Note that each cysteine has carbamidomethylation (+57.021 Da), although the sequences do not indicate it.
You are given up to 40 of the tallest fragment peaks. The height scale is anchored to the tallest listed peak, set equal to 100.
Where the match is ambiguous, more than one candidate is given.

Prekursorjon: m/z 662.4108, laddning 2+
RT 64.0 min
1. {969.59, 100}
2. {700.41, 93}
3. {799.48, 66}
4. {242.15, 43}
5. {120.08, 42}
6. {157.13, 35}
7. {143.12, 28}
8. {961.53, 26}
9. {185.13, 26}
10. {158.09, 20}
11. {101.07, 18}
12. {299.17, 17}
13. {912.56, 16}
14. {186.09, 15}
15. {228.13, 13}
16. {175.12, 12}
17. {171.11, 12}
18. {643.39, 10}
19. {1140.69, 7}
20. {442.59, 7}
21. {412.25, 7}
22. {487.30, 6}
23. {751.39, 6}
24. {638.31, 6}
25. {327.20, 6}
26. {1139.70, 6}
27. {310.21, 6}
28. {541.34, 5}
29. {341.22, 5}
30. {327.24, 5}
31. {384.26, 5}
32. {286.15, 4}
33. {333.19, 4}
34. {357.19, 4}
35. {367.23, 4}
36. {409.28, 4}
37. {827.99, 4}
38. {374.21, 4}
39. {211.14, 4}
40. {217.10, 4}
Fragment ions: 175.12 y1 +R; 374.21 y3 +AQ; 487.30 y4 +L; 643.39 y6 +GV; 700.41 y7 +G; 799.48 y8 +V; 912.56 y9 +L; 969.59 y10 +G; 1139.70 y12 +GI; 185.13 b2 +AL; 242.15 b3 +G; 412.25 b5 +IG; 158.09 y1-NH3; 286.15 y2-NH3; 357.19 y3-NH3; 157.13 a2; 384.26 a5; 143.12 int LG-CO; 171.11 int LG; 228.13 int GIG; 327.20 int GLVG; 341.22 int LGIG; 101.07 Imm-Q
Matches: {"ALGIGLVGGVLAQR": "high"}
Modifications: none | Molecular formula: C59H106N18O16 | Calculated monoisotopic mass: 1322.8034 Da | Bonds covered: 10 of 13 | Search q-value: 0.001 | Residues whose order the peaks leave open: A1-L2, G9-V10, A12-Q13

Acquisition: Conditions of this sample: material: cell pellet. Proteins were proteolysed with trypsin. The experiment used Q Exactive as its mass spectrometer.